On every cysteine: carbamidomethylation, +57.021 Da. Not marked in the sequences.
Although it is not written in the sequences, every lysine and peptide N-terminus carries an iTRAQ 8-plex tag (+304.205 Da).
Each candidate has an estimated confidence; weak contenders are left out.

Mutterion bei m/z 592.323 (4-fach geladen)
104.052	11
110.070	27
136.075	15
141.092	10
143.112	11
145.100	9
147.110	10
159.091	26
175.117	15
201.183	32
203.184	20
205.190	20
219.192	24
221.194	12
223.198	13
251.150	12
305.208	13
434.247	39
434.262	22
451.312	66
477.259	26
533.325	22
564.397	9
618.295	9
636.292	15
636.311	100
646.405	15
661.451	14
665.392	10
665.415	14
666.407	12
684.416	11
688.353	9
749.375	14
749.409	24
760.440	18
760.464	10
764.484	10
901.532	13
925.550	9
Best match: ESDIMTTNGVIHVVDK
Posterior probability: 90%
Elemental formula: C88[13C]14H172N26[15N]2O33S
Cleavages seen: 7 of 15
From protein: Periostin (POSTN, A0ABI7ZPA9)
Taxon: Felis catus
Neutral mass: 2365.263 Da
Residues whose order the peaks leave open: S2-D3, M5-I11, V14-D15
Peak identities:
y(1) +K 451.312
y(3) +VD 665.415
y(4) +V 764.484
y(5) +H 901.532
b(1) +E 434.262
b(3) +SD 636.311
b(4) +I 749.409
b(3)-H2O 618.295
M immonium 104.052
H immonium 110.070

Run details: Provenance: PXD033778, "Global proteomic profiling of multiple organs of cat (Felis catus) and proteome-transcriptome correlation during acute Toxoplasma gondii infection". The sample was sourced from Felis catus. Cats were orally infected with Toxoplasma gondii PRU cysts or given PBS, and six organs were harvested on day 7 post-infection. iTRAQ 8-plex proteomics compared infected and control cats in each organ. Sample conditions: time: 7 days post-infection. The digest was prepared with trypsin. Note that the instrument was TripleTOF 5600.